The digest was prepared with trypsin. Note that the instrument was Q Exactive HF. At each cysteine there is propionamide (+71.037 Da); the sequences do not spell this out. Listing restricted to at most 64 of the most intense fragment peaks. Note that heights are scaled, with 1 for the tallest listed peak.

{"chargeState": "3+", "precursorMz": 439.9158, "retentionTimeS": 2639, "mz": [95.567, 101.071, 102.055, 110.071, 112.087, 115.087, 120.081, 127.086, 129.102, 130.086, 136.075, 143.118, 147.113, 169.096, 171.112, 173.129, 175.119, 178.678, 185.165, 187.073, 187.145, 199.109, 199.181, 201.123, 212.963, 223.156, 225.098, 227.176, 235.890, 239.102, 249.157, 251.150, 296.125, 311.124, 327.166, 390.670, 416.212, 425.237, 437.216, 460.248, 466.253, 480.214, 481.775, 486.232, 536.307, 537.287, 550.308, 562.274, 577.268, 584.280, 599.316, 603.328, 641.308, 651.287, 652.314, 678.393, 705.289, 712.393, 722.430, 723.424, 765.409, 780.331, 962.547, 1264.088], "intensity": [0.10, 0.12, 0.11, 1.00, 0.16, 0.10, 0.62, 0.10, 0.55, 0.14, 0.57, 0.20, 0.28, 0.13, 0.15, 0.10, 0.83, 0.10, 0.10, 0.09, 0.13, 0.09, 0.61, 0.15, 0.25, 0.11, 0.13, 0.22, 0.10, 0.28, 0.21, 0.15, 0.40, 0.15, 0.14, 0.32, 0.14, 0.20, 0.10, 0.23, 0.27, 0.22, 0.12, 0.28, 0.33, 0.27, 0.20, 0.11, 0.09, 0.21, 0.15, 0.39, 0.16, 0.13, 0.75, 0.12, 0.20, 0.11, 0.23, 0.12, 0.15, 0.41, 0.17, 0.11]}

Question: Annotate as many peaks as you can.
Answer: {"486.23": "b4", "599.32": "b5 +I", "712.39": "b6 +L", "425.24": "b7^2+ +H", "962.55": "b8 +L", "481.78": "b8^2+", "550.31": "b9^2+ +H", "201.12": "y2-18", "102.06": "imm. E", "110.07": "imm. H", "112.09": "imm. R-17"}

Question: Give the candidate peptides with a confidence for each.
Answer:
1. RAEEILHLHLS (confidence 95%)